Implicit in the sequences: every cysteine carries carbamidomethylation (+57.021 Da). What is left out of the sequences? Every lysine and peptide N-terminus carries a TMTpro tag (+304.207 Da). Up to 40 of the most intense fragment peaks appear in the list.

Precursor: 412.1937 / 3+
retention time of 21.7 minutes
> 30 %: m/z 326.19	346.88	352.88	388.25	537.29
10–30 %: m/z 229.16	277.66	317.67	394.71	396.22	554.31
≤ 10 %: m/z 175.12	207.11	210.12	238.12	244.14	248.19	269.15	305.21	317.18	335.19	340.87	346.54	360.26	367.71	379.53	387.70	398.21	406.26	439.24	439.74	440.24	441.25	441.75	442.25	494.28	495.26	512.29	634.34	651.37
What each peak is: 175.12 y1 +R | 244.14 y2-H3PO4 | 554.31 y5-H3PO4 | 277.66 y5-H3PO4 2+ | 651.37 y6-H3PO4 | 326.19 y6-H3PO4 2+ | 379.53 precursor-H3PO4 3+ | 305.21 tag ion
Top hit: T[Phospho]PPGRS[Phospho]R
How sure: very high
Also possible: nothing close
Formula: C39[13C]7H82N14[15N]2O19P2; Calculated mass: 1233.5593 Da; Error: -0.0 ppm; Share of listed intensity explained: 25%; Bonds covered: 1 of 6; Source protein: Peptidyl-prolyl cis-trans isomerase G (PPIG, Q13427)

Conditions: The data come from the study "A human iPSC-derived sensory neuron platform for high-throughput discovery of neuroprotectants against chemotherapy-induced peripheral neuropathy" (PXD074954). The analysed material came from Homo sapiens. Sample details: run type: fraction series; extract: Fe-NTA phosphopeptide enrichment; fraction: 7. Protease: trypsin. Instrument used: Orbitrap Ascend. Fragmentation used: HCD.